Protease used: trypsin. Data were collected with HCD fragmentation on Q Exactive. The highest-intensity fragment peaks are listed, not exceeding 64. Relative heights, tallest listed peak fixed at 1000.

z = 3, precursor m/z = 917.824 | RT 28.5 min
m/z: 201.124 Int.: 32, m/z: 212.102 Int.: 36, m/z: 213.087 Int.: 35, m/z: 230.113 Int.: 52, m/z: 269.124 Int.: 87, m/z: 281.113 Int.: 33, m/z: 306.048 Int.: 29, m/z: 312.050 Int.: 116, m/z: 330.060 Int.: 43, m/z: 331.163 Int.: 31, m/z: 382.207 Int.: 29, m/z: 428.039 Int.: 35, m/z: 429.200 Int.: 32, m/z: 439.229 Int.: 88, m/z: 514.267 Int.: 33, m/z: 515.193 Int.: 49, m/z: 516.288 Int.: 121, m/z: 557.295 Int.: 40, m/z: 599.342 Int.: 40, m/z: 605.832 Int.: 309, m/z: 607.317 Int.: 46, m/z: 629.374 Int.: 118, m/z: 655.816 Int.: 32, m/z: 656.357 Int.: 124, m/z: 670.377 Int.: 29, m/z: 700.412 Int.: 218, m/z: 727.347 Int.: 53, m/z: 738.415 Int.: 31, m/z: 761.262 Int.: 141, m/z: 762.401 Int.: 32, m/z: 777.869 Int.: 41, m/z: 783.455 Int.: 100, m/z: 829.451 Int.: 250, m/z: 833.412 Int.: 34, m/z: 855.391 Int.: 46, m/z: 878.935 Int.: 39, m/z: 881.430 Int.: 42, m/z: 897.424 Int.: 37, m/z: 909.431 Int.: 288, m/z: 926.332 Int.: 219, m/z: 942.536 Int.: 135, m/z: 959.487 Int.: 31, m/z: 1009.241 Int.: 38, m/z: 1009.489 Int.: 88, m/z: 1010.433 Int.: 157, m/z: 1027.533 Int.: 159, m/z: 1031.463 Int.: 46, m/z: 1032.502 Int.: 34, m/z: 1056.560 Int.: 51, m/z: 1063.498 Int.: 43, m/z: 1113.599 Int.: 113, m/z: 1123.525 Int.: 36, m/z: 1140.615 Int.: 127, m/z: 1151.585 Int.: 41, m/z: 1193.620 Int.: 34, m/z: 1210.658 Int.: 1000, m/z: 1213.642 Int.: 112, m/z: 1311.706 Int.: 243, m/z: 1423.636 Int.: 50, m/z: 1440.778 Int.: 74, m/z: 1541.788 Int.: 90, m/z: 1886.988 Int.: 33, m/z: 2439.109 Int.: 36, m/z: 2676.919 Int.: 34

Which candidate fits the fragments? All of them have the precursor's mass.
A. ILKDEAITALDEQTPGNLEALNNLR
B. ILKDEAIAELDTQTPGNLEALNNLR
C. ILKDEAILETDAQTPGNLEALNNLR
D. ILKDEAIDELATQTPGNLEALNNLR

The answer is D, ILKDEAIDELATQTPGNLEALNNLR.

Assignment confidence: almost certain, 99%
Annotated peaks: 1210.658 (y11), 605.832 (y11²⁺), 829.451 (y7), 1311.706 (y12), 700.412 (y6), 1027.533 (b9), 942.536 (y8), 1140.615 (b10), 656.357 (y12²⁺), 516.288 (y4), 629.374 (y5), 1113.599 (y10), 783.455 (b7), 1541.788 (b14), 269.124 (internal-PGN), 1440.778 (b13), 230.113 (internal-TQ), 599.342 (b5), 557.295 (y10²⁺), 212.102 (internal-TQ-H2O), 514.267 (b9²⁺), 429.200 (internal-DEAI), 762.401 (b14-H2O²⁺), 331.163 (internal-TQT), 382.207 (internal-PGNL), 670.377 (b6)